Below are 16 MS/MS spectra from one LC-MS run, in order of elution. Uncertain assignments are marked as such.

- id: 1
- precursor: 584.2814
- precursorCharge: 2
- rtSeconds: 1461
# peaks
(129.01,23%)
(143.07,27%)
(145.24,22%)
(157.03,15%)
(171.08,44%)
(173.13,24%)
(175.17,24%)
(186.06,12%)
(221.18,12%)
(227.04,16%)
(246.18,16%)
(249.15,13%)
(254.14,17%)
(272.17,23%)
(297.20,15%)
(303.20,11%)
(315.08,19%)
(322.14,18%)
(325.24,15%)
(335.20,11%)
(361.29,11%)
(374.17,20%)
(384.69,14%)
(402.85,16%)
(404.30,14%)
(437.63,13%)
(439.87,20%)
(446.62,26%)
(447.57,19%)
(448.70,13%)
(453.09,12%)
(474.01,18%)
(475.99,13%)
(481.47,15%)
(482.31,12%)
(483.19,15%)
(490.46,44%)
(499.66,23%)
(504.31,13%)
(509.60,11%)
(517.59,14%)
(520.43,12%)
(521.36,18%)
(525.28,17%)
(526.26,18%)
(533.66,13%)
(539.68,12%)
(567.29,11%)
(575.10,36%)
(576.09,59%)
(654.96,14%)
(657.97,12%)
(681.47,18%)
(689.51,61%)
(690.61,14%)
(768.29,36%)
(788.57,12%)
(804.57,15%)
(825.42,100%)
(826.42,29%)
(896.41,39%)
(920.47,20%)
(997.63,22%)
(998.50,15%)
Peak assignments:
y1 +R	175.17
y2 +Q	303.20
y3 +A	374.17
y4 +F	521.36
y6 +SC[+57.0215]	768.29
y6^2+	384.69
y7 +G	825.42
y8 +A	896.41
b2 +VA	171.08
b3 +T	272.17
y4-NH3	504.31
y9-H2O^2+	490.46
b3-H2O	254.14
b4-H2O	325.24
a2	143.07
precursor-H2O^2+	575.10
precursor-NH3^2+	576.09
y7 M+1	826.42
Candidate: VATAGSC[+57.0215]FAQR (almost certain, 99%)
Monoisotopic mass: 1166.5502 Da
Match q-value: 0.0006

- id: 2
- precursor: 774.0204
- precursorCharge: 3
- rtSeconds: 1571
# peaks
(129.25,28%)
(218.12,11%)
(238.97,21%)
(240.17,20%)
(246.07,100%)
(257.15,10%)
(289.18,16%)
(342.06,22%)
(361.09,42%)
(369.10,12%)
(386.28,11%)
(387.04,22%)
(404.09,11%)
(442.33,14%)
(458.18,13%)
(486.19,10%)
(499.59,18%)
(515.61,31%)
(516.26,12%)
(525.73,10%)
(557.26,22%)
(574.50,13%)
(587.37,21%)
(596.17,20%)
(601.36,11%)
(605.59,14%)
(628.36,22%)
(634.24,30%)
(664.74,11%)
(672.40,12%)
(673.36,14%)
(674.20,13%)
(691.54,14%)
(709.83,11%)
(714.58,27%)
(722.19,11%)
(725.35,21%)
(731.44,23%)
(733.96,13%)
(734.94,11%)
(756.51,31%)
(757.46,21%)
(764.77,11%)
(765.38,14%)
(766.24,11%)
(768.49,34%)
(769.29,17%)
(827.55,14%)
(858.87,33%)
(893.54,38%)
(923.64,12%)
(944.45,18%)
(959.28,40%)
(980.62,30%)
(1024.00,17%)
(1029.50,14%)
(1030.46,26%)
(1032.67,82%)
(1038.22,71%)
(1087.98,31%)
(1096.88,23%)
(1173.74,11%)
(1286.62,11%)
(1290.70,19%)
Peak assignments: none
Candidate: none found

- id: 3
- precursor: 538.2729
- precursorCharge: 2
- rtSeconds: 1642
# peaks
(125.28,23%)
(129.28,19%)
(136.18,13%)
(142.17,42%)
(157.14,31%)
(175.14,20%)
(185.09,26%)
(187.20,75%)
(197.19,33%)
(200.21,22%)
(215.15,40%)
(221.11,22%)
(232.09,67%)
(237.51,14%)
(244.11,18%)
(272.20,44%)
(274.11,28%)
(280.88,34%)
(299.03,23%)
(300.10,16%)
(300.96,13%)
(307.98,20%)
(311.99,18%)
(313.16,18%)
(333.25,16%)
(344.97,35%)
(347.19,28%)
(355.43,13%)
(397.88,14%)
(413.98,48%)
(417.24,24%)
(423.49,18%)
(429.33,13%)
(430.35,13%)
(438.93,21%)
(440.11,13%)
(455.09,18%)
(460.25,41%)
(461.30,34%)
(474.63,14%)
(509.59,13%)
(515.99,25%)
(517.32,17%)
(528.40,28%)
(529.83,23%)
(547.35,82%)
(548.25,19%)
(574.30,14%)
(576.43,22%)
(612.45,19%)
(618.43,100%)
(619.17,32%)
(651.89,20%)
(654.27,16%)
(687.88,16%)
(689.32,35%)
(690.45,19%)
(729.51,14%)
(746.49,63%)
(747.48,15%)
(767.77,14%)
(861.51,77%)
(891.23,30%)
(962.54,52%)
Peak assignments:
y1 +R	175.14
y2 +G	232.09
y3 +D	347.19
y4 +I	460.25
y5 +S	547.35
y6 +A	618.43
y7 +A	689.32
y8 +G	746.49
y9 +D	861.51
y10 +T	962.54
b2 +LT	215.15
b8	729.51
y1-H2O	157.14
b2-H2O	197.19
a2	187.20
y5 M+1	548.25
y7 M+1	690.45
y8 M+1	747.48
Candidate: LTDGAASIDGR (almost certain, 99%)
Monoisotopic mass: 1074.5306 Da
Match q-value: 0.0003

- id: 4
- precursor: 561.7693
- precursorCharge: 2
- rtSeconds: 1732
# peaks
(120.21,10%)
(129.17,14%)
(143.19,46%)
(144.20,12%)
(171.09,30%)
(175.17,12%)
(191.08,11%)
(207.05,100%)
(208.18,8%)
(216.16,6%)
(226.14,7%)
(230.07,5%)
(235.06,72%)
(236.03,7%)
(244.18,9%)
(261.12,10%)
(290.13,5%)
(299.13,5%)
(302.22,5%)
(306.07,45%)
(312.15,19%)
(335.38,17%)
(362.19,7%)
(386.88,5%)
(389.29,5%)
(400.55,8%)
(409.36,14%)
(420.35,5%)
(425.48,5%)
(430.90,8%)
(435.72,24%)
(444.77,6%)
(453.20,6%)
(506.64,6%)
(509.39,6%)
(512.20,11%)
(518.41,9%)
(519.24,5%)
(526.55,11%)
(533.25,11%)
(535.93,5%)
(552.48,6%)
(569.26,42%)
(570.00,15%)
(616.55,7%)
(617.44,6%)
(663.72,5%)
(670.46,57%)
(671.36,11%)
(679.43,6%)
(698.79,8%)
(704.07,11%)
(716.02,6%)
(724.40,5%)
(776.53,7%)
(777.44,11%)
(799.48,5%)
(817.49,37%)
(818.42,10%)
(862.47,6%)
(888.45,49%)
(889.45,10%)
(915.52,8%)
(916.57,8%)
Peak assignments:
y1 +R	175.17
y2 +H	312.15
y4 +AE	512.20
y5 +G	569.26
y6 +T	670.46
y7 +F	817.49
y7^2+	409.36
y8 +A	888.45
y8^2+	444.77
y9^2+ +F	518.41
b2 +SF	235.06
b3 +A	306.07
b4 +F	453.20
y8-H2O^2+	435.72
a2	207.05
y6 M+1	671.36
y7 M+1	818.42
y8 M+1	889.45
Candidate: SFAFTGAEHR (almost certain, 99%)
Monoisotopic mass: 1121.5254 Da
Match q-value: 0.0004

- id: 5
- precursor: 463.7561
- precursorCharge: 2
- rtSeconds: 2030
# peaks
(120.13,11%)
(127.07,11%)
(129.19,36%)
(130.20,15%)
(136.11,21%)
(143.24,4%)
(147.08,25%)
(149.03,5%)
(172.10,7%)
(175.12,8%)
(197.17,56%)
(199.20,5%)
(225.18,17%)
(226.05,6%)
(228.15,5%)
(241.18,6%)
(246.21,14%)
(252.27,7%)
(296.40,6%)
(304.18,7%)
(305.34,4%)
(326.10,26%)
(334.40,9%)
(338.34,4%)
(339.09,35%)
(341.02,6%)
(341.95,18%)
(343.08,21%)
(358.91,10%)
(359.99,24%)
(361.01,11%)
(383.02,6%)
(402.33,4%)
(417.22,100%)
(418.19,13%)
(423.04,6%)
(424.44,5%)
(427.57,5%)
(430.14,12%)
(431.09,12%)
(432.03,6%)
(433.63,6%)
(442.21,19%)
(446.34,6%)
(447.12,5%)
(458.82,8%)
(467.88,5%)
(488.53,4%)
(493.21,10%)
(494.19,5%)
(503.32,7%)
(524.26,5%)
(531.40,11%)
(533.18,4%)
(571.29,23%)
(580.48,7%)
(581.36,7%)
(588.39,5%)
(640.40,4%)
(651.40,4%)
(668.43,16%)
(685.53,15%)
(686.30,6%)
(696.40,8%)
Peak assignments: none
Candidate: no confident match

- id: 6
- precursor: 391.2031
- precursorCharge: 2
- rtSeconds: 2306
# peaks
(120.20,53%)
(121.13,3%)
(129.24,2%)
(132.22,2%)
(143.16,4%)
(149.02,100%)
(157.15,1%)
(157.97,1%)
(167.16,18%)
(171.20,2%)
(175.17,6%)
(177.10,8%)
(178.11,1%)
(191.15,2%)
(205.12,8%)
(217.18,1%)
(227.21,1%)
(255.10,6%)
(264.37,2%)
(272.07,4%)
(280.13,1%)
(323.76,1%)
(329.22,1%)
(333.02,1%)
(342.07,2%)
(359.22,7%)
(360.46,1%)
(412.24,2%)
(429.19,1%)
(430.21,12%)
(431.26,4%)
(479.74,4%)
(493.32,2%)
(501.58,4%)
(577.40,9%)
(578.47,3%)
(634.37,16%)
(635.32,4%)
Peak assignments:
y1 +R	175.17
y2 +P	272.07
y3 +S	359.22
y4 +A	430.21
y5 +F	577.40
y6 +G	634.37
b2 +FG	205.12
y2-NH3	255.10
a2	177.10
y4 M+1	431.26
y5 M+1	578.47
y6 M+1	635.32
Candidate: FGFASPR (almost certain, 99%)
Monoisotopic mass: 780.3919 Da
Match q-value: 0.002

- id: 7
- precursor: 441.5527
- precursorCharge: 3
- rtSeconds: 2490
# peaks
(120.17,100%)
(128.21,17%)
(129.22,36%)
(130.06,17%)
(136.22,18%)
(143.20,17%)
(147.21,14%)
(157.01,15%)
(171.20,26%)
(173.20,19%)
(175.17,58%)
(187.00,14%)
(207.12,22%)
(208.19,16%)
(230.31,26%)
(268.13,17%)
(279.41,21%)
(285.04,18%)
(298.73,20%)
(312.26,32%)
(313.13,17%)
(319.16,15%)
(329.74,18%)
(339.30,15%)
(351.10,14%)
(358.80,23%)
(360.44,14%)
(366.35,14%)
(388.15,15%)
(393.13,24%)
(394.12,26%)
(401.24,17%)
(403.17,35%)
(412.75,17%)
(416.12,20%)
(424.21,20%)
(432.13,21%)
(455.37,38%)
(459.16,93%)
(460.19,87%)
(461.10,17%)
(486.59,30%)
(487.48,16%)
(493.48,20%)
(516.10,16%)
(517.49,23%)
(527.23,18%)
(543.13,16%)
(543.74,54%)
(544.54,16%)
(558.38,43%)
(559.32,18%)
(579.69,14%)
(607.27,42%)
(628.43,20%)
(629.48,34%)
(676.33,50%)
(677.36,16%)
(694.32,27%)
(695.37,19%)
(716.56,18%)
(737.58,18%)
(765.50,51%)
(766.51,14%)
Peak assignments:
y1 +R	175.17
y2 +H	312.26
y3 +F	459.16
y4 +V	558.38
y5 +A	629.48
y6^2+ +S	358.80
b3 +RMD	403.17
b5 +GF	607.27
b6 +S	694.32
b7 +A	765.50
b6-H2O	676.33
a1	129.22
imm F	120.17
y4 M+1	559.32
b6-H2O M+1	677.36
b7 M+1	766.51
Candidate: RMDGFSAVFHR (almost certain, 99%)
Monoisotopic mass: 1321.6350 Da
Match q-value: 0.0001

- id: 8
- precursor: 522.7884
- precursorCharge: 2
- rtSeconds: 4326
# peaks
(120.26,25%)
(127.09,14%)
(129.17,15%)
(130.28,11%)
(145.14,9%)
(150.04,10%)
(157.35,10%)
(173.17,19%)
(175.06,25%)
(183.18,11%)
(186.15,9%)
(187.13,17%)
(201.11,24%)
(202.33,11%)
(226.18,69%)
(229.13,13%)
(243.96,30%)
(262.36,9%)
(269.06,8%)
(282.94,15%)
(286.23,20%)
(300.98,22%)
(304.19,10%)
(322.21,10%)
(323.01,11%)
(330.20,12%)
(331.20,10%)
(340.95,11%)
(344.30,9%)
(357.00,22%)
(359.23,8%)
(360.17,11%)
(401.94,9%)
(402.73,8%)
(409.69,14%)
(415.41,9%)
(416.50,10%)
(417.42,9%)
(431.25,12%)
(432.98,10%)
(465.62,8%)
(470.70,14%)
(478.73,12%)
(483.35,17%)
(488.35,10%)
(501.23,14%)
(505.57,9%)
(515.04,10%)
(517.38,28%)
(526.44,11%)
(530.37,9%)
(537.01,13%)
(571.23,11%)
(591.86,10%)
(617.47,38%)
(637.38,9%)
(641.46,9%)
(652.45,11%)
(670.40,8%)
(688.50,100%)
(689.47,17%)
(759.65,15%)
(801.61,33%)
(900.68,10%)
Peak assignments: none
Candidate: not identified

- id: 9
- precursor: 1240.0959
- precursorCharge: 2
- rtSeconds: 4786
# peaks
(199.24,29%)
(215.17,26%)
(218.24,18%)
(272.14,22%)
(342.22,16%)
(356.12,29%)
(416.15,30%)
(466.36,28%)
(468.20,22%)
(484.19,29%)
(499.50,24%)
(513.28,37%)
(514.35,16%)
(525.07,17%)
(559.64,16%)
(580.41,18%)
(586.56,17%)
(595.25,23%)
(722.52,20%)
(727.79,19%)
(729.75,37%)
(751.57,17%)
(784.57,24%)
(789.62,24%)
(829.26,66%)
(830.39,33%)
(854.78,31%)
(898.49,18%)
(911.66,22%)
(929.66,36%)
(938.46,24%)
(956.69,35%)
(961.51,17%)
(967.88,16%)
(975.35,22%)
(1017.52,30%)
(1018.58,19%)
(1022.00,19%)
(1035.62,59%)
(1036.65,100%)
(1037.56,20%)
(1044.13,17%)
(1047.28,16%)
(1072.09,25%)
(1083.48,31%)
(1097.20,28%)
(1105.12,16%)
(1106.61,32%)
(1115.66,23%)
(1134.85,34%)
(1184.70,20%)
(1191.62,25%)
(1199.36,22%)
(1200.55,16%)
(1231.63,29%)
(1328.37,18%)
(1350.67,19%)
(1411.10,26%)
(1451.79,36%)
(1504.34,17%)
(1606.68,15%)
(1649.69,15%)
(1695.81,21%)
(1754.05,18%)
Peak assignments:
y2 +AK	218.24
y8	938.46
y9 +P	1035.62
y12 +SLD	1350.67
y13 +T	1451.79
y15 +ML	1695.81
b3 +LIE	356.12
b8	784.57
y9-H2O	1017.52
b9-NH3	898.49
a2	199.24
y9-H2O M+1	1018.58
Candidate: LIESAVNGMLTSLDPHSSYMDAK (highly likely, 90%)
Monoisotopic mass: 2478.1771 Da
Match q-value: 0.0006

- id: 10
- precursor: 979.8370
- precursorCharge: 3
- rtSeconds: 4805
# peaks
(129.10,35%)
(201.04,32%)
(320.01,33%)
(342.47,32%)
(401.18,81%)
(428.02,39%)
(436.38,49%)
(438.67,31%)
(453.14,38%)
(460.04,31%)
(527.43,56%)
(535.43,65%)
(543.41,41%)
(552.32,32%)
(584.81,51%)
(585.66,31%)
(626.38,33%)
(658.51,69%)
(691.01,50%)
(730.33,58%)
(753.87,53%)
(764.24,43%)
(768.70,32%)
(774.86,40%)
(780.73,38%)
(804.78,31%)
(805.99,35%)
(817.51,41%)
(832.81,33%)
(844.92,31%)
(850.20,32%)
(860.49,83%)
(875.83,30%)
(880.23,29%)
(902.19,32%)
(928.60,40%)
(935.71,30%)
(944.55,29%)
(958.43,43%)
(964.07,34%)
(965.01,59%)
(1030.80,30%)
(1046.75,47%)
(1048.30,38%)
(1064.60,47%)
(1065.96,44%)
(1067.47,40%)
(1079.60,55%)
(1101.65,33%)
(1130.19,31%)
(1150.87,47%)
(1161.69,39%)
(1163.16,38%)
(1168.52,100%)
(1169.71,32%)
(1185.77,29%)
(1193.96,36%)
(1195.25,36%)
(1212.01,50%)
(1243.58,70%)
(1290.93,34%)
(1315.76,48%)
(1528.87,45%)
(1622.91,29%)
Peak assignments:
y3 +PER	401.18
y5 +AA	543.41
y11	1168.52
y12 +F	1315.76
y12^2+	658.51
y19^3+	691.01
y22^2+ +QTS	1193.96
y23^2+ +V	1243.58
b2 +AG	129.10
b5 +NPL	453.14
b6 +V	552.32
b16	1622.91
y11 M+1	1169.71
Candidate: AGNPLVQTSGDELKLVFPQAEAEAAPER (highly likely, 90%)
Monoisotopic mass: 2936.4880 Da
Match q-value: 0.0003

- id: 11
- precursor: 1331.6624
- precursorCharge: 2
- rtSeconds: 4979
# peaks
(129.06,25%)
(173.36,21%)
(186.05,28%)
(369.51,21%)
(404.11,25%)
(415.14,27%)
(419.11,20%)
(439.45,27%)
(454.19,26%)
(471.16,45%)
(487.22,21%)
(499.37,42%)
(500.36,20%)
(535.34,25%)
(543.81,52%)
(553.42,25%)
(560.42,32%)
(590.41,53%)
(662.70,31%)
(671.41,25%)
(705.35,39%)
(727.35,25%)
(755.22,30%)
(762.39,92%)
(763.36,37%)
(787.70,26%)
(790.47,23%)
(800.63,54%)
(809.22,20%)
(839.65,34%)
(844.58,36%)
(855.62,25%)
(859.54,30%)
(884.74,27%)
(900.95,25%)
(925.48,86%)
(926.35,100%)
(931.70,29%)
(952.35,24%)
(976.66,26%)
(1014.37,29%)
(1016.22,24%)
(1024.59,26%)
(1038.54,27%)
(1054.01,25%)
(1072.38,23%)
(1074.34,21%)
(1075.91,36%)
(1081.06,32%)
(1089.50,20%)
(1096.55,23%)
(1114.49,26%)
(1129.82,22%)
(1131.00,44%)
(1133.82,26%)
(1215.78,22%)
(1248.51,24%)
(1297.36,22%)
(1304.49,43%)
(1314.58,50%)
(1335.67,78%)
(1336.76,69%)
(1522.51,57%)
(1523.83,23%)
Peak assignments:
y5	590.41
y6 +D	705.35
y7 +G	762.39
y8 +Y	925.48
y9 +V	1024.59
b5	499.37
y7 M+1	763.36
Candidate: VVSNVIC[+57.0215]QALADAPVTVYGDGEQTR (highly likely, 90%)
Monoisotopic mass: 2661.3068 Da
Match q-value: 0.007

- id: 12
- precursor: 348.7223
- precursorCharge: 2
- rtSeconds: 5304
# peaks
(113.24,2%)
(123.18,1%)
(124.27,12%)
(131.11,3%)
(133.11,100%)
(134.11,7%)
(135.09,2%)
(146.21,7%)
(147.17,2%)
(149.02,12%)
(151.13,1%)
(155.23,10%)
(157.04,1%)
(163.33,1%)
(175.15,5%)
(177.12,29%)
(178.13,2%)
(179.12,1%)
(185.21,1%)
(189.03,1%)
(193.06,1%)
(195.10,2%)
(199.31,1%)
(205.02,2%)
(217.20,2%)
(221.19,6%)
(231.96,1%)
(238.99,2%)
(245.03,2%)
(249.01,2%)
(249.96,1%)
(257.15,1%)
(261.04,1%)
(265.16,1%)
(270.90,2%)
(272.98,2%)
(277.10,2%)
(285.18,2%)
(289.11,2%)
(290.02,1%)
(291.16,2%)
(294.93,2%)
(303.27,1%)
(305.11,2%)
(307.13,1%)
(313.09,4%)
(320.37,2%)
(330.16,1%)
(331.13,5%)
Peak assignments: none
Candidate: unidentified

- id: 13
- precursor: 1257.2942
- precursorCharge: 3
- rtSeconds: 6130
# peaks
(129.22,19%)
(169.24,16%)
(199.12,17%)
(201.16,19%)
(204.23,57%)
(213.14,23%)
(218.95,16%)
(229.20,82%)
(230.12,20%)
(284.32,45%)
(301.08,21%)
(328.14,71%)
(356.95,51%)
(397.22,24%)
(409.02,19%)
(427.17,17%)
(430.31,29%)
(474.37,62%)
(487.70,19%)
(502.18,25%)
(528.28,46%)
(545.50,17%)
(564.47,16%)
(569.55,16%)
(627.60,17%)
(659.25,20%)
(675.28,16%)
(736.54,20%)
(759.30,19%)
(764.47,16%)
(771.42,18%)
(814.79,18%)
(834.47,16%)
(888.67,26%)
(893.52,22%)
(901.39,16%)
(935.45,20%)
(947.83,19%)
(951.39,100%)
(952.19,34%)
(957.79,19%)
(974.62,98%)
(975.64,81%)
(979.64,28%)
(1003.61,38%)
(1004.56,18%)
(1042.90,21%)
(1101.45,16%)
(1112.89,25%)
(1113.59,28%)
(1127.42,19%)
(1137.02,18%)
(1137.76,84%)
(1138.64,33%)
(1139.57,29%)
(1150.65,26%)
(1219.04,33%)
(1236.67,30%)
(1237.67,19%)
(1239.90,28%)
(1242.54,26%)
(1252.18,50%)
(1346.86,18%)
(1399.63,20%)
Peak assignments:
y2 +GK	204.23
y4 +LI	430.31
y9	974.62
y10 +Y	1137.76
y10^2+	569.55
y11 +V	1236.67
y12 +Y	1399.63
y17^2+	951.39
y28^3+	1042.90
y33^3+	1219.04
b2 +DL	229.20
b3 +V	328.14
b17^2+	935.45
b21^2+	1112.89
y1-H2O	129.22
a2	201.16
y10 M+1	1138.64
y11 M+1	1237.67
Candidate: DLVVSMLNQTNGLKC[+57.0215]PVPEGAFYVYPSC[+57.0215]AELIGK (highly likely, 90%)
Monoisotopic mass: 3768.8565 Da
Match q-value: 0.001

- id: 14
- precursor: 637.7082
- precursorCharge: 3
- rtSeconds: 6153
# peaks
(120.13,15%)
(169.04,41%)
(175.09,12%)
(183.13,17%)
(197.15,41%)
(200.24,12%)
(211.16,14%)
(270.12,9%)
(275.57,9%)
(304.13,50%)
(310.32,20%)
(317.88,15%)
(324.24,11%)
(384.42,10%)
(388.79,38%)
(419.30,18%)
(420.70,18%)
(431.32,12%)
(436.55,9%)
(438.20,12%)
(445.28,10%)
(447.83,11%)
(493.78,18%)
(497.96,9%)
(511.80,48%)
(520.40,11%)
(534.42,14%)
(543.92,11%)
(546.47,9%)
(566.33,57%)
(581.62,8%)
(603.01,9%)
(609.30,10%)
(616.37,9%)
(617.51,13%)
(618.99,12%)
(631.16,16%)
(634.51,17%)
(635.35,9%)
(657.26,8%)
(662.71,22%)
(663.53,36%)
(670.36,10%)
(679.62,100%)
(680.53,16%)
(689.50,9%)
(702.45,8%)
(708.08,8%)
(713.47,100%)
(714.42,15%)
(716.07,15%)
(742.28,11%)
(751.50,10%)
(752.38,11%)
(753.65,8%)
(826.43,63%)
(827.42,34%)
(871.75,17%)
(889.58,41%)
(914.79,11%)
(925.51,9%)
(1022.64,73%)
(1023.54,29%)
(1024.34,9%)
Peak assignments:
y1 +R	175.09
y2 +E	304.13
y3 +D	419.30
y4 +F	566.33
y5 +F	713.47
y6 +L	826.43
y7 +V	925.51
y8 +P	1022.64
y8^2+	511.80
b6	679.62
b7^2+ +P	388.79
b8 +L	889.58
b8^2+	445.28
b9^2+ +P	493.78
b2-NH3	211.16
a2	200.24
imm F	120.13
b6 M+1	680.53
y5 M+1	714.42
y6 M+1	827.42
y8 M+1	1023.54
Candidate: NLKPLLPLPVLFFDER (almost certain, 99%)
Monoisotopic mass: 1910.1030 Da
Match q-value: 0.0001

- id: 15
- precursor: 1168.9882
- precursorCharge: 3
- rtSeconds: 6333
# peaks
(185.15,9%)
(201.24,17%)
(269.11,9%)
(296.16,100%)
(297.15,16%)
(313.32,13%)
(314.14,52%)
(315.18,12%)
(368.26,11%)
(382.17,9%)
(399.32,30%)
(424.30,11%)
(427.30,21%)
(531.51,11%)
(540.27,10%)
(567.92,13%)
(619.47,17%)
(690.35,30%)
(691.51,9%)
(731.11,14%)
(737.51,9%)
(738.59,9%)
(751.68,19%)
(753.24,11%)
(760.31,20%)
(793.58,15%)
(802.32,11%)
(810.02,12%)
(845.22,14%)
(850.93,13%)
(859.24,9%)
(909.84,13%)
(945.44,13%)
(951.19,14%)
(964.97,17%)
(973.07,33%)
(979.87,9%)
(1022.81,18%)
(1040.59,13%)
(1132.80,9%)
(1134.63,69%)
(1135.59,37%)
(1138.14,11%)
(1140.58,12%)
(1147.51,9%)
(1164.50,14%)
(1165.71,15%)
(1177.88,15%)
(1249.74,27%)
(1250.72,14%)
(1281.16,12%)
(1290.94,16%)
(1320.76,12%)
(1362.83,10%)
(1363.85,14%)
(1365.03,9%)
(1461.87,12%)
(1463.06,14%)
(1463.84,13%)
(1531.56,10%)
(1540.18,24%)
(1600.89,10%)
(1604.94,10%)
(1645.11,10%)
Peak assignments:
y5	619.47
y6 +A	690.35
y10	1134.63
y10^2+	567.92
y11 +D	1249.74
y12 +L	1362.83
y13 +V	1461.87
y30^2+	1540.18
b2 +LS	201.24
b3 +L	314.14
b4 +L	427.30
b15^2+	753.24
b17^2+ +VI	859.24
b20^2+ +GNG	973.07
y15-NH3	1600.89
b3-H2O	296.16
a4	399.32
b21^2+ or b10	1022.81
y6 M+1	691.51
y10 M+1	1135.59
y11 M+1	1250.72
Candidate: LSLLPSGVVRPNTLGVIGNGVVLDPYALASEIDR (highly likely, 90%)
Monoisotopic mass: 3503.9352 Da
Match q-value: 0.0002

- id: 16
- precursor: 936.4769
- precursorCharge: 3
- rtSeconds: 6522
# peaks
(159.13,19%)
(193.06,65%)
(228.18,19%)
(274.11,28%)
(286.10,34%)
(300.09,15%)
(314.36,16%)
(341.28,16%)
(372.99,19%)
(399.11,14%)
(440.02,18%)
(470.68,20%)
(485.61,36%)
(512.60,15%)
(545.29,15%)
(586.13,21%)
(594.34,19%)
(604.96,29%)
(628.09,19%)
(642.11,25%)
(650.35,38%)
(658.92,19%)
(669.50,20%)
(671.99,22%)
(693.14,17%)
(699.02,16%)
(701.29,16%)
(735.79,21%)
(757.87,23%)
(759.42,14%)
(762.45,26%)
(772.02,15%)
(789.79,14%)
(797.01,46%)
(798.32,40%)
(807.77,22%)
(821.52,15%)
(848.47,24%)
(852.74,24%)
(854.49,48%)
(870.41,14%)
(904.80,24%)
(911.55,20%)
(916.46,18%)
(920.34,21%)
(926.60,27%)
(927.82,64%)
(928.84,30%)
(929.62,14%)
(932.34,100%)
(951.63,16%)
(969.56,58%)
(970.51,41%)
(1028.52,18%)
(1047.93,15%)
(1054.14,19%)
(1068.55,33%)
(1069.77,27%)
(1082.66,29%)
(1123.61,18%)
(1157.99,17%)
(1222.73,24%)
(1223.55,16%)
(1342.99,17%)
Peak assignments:
y2 +SS	193.06
y6	650.35
y8 +GF	854.49
y10 +LD	1082.66
b3 +IDG	286.10
b5 +MK	545.29
b10	1068.55
b22^2+	1157.99
b15-H2O^2+	762.45
b4-H2O or y7^2+	399.11
b9^2+ or y9^2+	485.61
b8 or y17^2+	870.41
b18^2+ or y18^2+	920.34
Candidate: IDGMKPIDVVTGDVTALLDGFRETASS (almost certain, 99%)
Monoisotopic mass: 2806.4059 Da
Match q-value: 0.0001

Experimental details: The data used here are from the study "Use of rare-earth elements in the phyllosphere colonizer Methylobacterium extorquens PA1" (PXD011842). The sample was taken from Methylorubrum extorquens PA1. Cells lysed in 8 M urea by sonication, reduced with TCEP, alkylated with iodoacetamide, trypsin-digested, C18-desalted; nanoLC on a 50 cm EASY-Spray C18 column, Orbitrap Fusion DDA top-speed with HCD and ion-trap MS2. Sample conditions: strain: PA1; material: bacterial cells. The digestion used trypsin. MS instrument: Orbitrap Fusion | fragmentation: HCD. The fragment scans are low resolution (about ±0.5 m/z).